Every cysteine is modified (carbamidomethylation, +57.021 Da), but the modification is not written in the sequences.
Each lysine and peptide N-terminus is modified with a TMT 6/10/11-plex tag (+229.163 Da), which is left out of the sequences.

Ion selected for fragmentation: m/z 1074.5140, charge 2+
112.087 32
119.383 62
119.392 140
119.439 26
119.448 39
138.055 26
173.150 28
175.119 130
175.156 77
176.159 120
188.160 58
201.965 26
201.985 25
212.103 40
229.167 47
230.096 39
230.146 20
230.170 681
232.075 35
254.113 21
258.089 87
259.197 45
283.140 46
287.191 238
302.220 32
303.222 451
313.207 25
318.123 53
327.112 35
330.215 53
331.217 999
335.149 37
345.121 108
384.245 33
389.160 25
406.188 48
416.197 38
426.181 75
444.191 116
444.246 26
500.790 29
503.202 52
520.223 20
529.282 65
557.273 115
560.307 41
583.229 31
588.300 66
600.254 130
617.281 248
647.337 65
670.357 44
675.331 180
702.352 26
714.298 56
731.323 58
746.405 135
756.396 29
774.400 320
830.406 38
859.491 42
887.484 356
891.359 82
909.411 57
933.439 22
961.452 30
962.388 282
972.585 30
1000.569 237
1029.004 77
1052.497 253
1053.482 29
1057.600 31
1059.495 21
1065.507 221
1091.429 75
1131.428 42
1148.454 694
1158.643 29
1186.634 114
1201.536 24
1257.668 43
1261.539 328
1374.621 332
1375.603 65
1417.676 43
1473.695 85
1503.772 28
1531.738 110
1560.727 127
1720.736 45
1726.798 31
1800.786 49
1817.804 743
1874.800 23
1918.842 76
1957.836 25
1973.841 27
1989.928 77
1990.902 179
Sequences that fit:
- TPCSVLIGEACNPNACR (99%)
Modifications: only the fixed ones; Calculated mass: 2147.0125 Da; Bonds covered: 16 of 16; Measured neutral mass: 2147.013 Da; Order taken from the database: none
Fragment assignments: 112.09 immonium R-NH3; 175.12 y1; 212.10 internal NP; 230.10 internal PC-CO; 230.17 tag ion; 232.08 internal AC; 258.09 internal PC; 283.14 internal PNA; 303.22 a1; 318.12 y2-NH3; 327.11 internal PCS-H2O; 331.22 b1; 335.15 y2; 345.12 internal PCS; 389.16 y3-NH3; 406.19 y3; 444.19 internal PCSV; 503.20 y4-NH3; 520.22 y4; 557.27 internal PCSVL; 560.31 a3; 588.30 b3; 600.25 y5-NH3; 617.28 y5; 647.34 a4; 670.36 internal PCSVLI; 675.33 b4; 714.30 y6-NH3; 731.32 y6; 746.41 a5; 756.40 b5-H2O; 774.40 b5; 859.49 a6; 887.48 b6; 891.36 y7; 909.41 y16++; 962.39 y8; 1000.57 b7; 1057.60 b8; 1065.51 precursor-H2O++; 1091.43 y9; 1131.43 y10-NH3; 1148.45 y10; 1158.64 a9; 1186.63 b9; 1257.67 b10; 1261.54 y11; 1374.62 y12; 1473.70 y13; 1531.74 b12; 1560.73 y14; 1720.74 y15; 1800.79 y16-NH3; 1817.80 y16

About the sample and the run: The sample derives from Gallus gallus. Sample conditions: strain: specific-pathogen-free chicken; material: bursa of Fabricius; fraction: 5. Cleaved with trypsin. Spectra were recorded on Q Exactive Plus using HCD fragmentation.